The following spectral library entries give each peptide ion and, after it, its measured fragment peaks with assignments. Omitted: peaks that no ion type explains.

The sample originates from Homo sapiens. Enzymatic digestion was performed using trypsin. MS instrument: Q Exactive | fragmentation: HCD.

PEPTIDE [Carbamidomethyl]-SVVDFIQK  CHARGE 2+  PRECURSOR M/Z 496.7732
101.071	3	imm. Q
117.066	33	a1
120.081	17	imm. F
129.102	6	y1-18
130.087	4	y1-17
147.113	6	y1
215.102	3	int. VD
216.134	100	a2
226.119	6	b2-18
235.107	1	int. DF-28
242.150	4	int. IQ
244.129	21	b2
257.161	9	y2-18
258.145	12	y2-17
263.103	5	int. DF
275.172	15	y2
343.198	1	b3
362.172	14	int. VDF
376.187	2	int. DFI
388.258	6	y3
389.216	1	int. FIQ
458.227	1	b4
475.255	5	int. VDFI
535.325	10	y4
650.352	13	y5
749.419	44	y6
848.488	3	y7
How sure: 85%

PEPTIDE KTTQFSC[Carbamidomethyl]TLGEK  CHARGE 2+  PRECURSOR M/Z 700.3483
101.071	6	imm. Q
101.107	8	a1
102.055	3	imm. E
120.081	7	imm. F
129.102	100	y1-18
130.086	15	y1-17
147.113	22	y1
187.072	6	int. GE
212.140	13	b2-18
213.123	3	b2-17
215.140	2	int. TL
230.113	7	int. TQ
230.150	14	b2
258.145	7	y2-18
276.156	2	y2
313.190	2	b3-18
331.198	3	b3
333.178	22	y3
446.260	7	y4
547.306	6	y5
691.341	7	precursor-18^2
691.836	10	precursor-17^2
707.337	5	y6
794.370	11	y7
941.439	20	y8
1052.468	3	y9-17
1069.494	4	y9
1170.546	22	y10
1253.562	6	b11
1271.599	16	y11
How sure: 99%